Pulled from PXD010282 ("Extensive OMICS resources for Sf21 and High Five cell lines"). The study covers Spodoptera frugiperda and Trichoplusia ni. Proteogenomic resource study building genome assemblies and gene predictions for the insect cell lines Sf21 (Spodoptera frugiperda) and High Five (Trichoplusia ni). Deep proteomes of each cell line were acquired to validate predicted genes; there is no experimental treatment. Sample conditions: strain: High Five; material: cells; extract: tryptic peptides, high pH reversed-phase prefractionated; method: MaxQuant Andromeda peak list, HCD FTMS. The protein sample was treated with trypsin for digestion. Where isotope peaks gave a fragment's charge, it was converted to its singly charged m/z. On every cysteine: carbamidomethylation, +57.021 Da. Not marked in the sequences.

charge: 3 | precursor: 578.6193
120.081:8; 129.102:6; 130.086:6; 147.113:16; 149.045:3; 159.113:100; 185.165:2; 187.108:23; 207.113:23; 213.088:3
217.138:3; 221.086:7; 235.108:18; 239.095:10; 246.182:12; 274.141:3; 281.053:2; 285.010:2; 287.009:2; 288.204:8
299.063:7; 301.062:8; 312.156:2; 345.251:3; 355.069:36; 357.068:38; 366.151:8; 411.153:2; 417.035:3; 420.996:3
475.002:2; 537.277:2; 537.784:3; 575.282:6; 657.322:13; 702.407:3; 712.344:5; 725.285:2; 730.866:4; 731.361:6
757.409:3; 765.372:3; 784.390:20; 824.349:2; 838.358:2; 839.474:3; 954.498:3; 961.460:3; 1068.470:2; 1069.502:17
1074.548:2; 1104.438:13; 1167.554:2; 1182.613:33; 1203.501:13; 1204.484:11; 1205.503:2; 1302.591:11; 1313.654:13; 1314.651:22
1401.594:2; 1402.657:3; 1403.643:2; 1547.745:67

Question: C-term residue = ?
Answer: K, that is, lysine.

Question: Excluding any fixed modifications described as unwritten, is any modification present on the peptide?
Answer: No modifications to list.

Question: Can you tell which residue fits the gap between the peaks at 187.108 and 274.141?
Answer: Spacing 87.033 -> serine (S), residue mass 87.032.

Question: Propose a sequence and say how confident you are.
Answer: SVSFMLDDHEEVVVK (high, 99%)

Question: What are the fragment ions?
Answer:
* 147.113 = y1
* 246.182 = y2
* 345.251 = y3
* 702.407 = y6
* 839.474 = y7
* 954.498 = y8
* 1069.502 = y9
* 1182.613 = y10
* 1313.654 = y11
* 657.322 = y11^2
* 730.866 = y12^2
* 1547.745 = y13
* 187.108 = b2
* 274.141 = b3
* 129.102 = y1-H2O
* 130.086 = y1-NH3
* 765.372 = y13-H2O^2
* 159.113 = a2
* 207.113 = int. SF-CO
* 235.108 = int. SF
* 366.151 = int. SFM
* 120.081 = F immonium
* 731.361 = y12^2 isotope